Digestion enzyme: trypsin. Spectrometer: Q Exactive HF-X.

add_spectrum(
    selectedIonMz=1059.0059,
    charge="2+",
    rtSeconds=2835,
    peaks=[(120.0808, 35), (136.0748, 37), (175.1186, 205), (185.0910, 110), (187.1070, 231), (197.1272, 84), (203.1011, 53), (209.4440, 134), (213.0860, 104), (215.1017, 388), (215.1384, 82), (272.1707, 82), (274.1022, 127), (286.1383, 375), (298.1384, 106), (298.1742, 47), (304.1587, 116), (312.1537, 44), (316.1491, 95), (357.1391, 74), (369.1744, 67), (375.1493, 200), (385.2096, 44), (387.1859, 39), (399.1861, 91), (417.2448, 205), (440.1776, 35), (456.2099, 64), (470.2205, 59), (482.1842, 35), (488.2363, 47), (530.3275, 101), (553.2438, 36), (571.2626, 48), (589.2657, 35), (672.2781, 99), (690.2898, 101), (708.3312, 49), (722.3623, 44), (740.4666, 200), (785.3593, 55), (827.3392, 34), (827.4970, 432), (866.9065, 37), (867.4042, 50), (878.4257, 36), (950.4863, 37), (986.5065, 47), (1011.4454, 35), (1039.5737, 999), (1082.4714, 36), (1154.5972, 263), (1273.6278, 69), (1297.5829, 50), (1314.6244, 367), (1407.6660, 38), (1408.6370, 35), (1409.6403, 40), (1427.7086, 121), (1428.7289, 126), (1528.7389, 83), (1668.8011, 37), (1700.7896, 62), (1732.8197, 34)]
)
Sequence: DVTTGDTLC(+57.02)DPDSPIILER
Probability: 99%
Alternative assignments: none
PTMs: carbamidomethylation on C9
Molecular formula: C88H145N23O35S
Calculated mass: 2115.9994 Da
Precursor mass error: -1.0 ppm
Cleavages seen: 13 of 18
Precursor neutral mass: 2115.997 Da
Identified fragments: y9 (1039.5737), y7 (827.4970), b2 (215.1017), y11 (1314.6244), y10 (1154.5972), a2 (187.1070), y1 (175.1186), y3 (417.2448), y6 (740.4666), TTGD internal (375.1493), TGD internal (274.1022), y12 (1427.7086), y2 (304.1587), SP internal (185.0910), b3-H2O (298.1384), DP internal (213.0860), b7 (690.2898), y4 (530.3275), b7-H2O (672.2781), b3 (316.1491), b4-H2O (399.1861), TL-H2O internal (197.1272), y13 (1528.7389), TL internal (215.1384), b5-H2O (456.2099), b8-H2O (785.3593), TT internal (203.1011), SPI internal (298.1742), GDTL internal (387.1859)